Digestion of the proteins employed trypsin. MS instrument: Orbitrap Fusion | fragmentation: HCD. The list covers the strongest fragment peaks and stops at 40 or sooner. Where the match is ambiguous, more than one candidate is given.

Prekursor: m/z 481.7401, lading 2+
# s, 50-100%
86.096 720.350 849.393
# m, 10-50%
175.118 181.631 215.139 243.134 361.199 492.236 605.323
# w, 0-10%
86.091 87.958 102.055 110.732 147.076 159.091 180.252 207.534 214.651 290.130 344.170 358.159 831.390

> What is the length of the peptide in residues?
Its length is 7 residues.

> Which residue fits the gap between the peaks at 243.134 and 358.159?
Spacing 115.025 -> aspartate (D), residue mass 115.027.

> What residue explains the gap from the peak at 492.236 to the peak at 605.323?
The difference is 113.087, which corresponds to leucine or isoleucine (L/I), residue mass 113.084.

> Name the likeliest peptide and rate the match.
IEDLMWR
Confidence: 99%
Lower-ranked matches: none

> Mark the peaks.
86.096 immonium L/I, 720.350 y5, 849.393 y6, 215.139 a2, 605.323 y4, 243.134 b2, 175.118 y1, 492.236 y3, 361.199 y2, 344.170 y2-NH3, 159.091 immonium W, 358.159 b3, 831.390 y6-H2O, 102.055 immonium E

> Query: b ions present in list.
b2 and b3.

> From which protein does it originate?
U-box domain-containing protein 13 (PUB13, Q9SNC6), residues 354 to 360; the same sequence is also encoded elsewhere (other genes: 3).

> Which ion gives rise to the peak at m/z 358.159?
The m/z 358.159 peak is b3, meaning the first 3 residues (IED), charge 1+.